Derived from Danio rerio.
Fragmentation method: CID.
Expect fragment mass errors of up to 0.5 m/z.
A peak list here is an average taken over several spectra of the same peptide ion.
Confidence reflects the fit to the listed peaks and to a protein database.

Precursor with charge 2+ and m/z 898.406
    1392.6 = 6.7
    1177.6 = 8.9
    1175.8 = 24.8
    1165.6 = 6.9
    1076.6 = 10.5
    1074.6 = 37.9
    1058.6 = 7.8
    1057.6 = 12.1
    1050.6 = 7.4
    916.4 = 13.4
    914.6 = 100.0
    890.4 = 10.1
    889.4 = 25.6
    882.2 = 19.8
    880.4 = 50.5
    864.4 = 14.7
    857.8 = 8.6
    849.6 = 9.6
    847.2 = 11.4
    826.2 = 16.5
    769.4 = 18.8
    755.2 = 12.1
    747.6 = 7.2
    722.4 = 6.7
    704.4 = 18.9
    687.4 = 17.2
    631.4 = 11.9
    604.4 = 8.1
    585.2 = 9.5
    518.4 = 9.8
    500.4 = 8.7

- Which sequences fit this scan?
  EEFSQTC[+57.0215]PADIEIEK, firm

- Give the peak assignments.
  500.4 y4-H2O | 518.4 y4 | 604.4 b5-NH3 | 631.4 y5 | 704.4 b6-H2O | 722.4 b6 | 769.4 y13++ | 864.4 b7-H2O | 889.4 precursor-H2O++ | 914.6 y8 | 1050.6 b9 | 1057.6 y9-NH3 | 1058.6 y9-NH3 isotope | 1074.6 y9 | 1165.6 b10 | 1175.8 y10

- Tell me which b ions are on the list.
  b6, b9 and b10.

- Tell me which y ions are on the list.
  y4, y5, y8, y9, y10 and y13.

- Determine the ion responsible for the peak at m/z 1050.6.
  Peak at m/z 1050.6, assigned b9: the first 9 residues (EEFSQTCPA), charge 1+.

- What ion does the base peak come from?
  You are looking at y8 at m/z 914.6, which corresponds to the last 8 residues (PADIEIEK), charge 1+.